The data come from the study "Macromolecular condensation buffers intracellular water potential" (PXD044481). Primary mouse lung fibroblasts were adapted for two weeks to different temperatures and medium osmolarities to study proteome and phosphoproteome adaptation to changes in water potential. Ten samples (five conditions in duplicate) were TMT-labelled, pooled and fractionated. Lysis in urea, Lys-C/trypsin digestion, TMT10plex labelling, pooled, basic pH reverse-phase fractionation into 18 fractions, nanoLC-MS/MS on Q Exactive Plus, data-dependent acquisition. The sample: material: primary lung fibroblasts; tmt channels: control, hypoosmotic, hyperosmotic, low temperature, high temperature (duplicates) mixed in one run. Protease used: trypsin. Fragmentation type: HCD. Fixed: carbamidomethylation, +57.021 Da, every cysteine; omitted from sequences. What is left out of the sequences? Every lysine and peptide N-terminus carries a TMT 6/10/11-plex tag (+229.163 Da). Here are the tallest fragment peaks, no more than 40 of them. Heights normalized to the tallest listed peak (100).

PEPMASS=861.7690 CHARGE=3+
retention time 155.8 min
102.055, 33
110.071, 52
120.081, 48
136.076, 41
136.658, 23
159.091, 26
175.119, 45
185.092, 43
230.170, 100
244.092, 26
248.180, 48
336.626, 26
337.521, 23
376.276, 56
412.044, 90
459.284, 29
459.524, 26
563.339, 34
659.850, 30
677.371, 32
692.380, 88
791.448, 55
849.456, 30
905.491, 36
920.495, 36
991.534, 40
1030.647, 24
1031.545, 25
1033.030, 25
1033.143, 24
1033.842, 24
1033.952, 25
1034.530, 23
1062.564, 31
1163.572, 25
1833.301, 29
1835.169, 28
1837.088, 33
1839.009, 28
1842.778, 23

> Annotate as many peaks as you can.
102.055	imm(E)
120.081	imm(F)
175.119	y(1)
230.170	tag ion
563.339	b(3)
677.371	y(6)
692.380	b(4)
791.448	b(5)
849.456	y(8)
905.491	b(6)
920.495	y(9)
991.534	y(10)
1034.530	b(7)
1062.564	y(11)
1163.572	b(8)

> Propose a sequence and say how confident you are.
SFVEVNEEGTEAAAATAANIGFR
Certainty: 99%
Also possible: -

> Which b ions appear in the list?
b3, b4, b5, b6, b7 and b8.

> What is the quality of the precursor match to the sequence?
The theoretical m/z is 861.7678, which gives an error of +1.4 ppm.

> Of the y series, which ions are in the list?
y1, y6, y8, y9, y10 and y11.

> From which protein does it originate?
NK13 (Serpinb6b, O08804), residues 322 to 344.